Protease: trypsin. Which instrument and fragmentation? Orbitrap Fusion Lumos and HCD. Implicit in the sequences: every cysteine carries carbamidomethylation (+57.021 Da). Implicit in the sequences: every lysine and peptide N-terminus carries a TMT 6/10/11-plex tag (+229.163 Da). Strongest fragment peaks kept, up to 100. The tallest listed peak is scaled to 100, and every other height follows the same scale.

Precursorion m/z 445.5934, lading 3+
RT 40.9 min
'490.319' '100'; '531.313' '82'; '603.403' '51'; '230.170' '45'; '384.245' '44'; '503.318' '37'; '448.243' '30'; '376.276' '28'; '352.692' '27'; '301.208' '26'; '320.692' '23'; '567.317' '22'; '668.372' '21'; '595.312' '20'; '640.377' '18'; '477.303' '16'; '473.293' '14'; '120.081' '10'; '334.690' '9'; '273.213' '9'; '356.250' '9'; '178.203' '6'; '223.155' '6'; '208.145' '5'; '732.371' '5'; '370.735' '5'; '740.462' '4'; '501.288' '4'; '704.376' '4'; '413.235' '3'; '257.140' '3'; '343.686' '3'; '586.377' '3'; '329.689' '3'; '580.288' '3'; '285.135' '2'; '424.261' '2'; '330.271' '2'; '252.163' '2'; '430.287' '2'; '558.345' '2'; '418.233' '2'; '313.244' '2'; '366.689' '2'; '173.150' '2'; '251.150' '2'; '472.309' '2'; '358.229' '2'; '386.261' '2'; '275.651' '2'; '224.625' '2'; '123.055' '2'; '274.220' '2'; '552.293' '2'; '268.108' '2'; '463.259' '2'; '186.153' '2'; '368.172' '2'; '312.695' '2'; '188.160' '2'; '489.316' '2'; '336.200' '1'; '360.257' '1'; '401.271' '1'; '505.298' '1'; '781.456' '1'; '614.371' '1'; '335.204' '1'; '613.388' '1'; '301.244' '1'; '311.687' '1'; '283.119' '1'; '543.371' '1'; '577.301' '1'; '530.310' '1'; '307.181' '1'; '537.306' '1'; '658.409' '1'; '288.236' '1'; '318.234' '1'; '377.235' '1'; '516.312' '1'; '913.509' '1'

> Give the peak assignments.
- 490.319: y2
- 531.313: b3-CH4SO
- 603.403: y3
- 230.170: intact tag
- 384.245: b2-CH4SO
- 448.243: b2
- 376.276: y1
- 301.208: b1
- 567.317: a3
- 668.372: b4-CH4SO
- 595.312: b3
- 473.293: y2-NH3
- 120.081: immonium F
- 273.213: a1
- 223.155: HI-CO internal
- 732.371: b4
- 370.735: y4++
- 740.462: y4
- 704.376: a4
- 257.140: FH-CO internal
- 586.377: y3-NH3
- 285.135: FH internal
- 424.261: precursor-CH4SO+++
- 366.689: b4++
- 251.150: HI internal
- 472.309: y2-H2O
- 781.456: b5-CH4SO
- 577.301: b3-H2O

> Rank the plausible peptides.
{"AM(ox)FHINK": "99%"}

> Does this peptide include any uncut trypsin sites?
Missed sites: 0.